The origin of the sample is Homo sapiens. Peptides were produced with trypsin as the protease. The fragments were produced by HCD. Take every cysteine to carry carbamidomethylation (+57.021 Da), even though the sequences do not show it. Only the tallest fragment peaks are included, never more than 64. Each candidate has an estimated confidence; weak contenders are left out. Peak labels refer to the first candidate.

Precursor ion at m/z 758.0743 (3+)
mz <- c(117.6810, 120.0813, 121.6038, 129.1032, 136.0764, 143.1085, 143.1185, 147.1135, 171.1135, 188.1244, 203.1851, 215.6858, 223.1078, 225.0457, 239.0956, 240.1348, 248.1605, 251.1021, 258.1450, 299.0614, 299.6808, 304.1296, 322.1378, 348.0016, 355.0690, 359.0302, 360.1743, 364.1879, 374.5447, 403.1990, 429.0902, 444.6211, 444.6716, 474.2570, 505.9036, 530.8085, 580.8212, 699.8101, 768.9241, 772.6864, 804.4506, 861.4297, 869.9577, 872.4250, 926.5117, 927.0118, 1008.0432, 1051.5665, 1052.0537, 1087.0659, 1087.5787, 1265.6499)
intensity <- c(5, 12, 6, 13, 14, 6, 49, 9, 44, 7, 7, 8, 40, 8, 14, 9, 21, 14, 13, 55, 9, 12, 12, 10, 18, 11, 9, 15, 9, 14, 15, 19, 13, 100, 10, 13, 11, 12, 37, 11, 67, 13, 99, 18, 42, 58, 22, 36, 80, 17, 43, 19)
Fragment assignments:
  147.1135 y1 +K
  248.1605 y2 +T
  474.2570 y4 +PE
  530.8085 y9++
  768.9241 y13++
  804.4506 y14++ +A
  869.9577 y15++ +M
  926.5117 y16++ +I
  1008.0432 y17++ +Y
  1051.5665 y18++ +S
  1087.0659 y19++ +A
  171.1135 b2 +VA
  258.1450 b3 +S
  129.1032 y1-H2O
  360.1743 y3-NH3
  240.1348 b3-H2O
  403.1990 b4-H2O
  143.1185 a2
  223.1078 internal SY-CO
  251.1021 internal SY
  304.1296 internal ASY-H2O
  322.1378 internal ASY
  364.1879 internal SYI
  120.0813 imm(F)
  136.0764 imm(Y)
  927.0118 y16++ iso1
Ranking:
1. VASYIMAFTLDGRFLLPETK | 0.99
Monoisotopic mass: 2271.1973 Da
Error: +1.6 ppm
Protein: Soluble calcium-activated nucleotidase 1 (CANT1, Q8WVQ1)
Position in protein: 370-389
Protein's organism: Homo sapiens
Neutral mass: 2271.201 Da